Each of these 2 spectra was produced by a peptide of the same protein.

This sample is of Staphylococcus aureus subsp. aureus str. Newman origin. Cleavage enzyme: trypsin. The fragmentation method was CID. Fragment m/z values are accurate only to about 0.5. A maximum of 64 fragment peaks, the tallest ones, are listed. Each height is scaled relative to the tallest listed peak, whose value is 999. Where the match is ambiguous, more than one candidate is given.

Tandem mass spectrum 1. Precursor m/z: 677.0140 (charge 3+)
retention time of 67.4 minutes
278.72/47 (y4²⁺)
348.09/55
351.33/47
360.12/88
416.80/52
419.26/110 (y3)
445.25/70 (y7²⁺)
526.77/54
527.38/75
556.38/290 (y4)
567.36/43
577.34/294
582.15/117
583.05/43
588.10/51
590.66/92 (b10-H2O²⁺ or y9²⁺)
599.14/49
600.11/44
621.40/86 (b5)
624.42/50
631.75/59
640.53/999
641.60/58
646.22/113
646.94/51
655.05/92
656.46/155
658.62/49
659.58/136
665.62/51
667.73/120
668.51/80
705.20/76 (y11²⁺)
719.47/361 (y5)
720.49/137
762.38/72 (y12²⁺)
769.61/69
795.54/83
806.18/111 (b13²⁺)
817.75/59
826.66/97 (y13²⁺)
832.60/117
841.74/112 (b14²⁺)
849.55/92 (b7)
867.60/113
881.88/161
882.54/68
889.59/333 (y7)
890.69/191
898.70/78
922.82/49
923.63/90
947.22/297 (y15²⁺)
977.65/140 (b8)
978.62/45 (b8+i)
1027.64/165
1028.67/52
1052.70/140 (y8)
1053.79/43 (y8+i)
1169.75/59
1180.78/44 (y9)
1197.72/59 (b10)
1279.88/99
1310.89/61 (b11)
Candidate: K(+8.01)LQQDVEQYGLYHAYR(+10.01) - 0.99

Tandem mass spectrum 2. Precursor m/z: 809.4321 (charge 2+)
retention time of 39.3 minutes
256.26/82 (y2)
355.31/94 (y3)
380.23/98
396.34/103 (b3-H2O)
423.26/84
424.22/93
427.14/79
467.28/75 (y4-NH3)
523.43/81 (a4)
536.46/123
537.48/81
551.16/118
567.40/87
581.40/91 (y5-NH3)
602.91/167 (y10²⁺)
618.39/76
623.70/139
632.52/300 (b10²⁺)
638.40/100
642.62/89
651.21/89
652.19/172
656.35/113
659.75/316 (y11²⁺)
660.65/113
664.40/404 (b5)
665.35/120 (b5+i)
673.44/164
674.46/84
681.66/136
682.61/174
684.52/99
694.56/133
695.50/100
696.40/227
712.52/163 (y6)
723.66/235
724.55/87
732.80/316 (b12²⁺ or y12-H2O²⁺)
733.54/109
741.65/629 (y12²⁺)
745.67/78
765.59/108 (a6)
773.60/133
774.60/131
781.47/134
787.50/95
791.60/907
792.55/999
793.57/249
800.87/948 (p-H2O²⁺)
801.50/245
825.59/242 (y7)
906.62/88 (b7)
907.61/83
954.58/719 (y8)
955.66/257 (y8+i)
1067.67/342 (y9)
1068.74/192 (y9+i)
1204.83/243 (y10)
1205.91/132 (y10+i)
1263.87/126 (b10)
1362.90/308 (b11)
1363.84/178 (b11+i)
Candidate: K(+8.01)YNHIELNNEVTK(+8.01) - 0.99

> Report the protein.
Ribonucleoside-diphosphate reductase (nrdE, A0A0H3KF30).

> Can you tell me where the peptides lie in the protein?
KYNHIELNNEVTK (25-37), KLQQDVEQYGLYHAYR (578-593).

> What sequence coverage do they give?
They account for 29 of the protein's 718 residues (4%).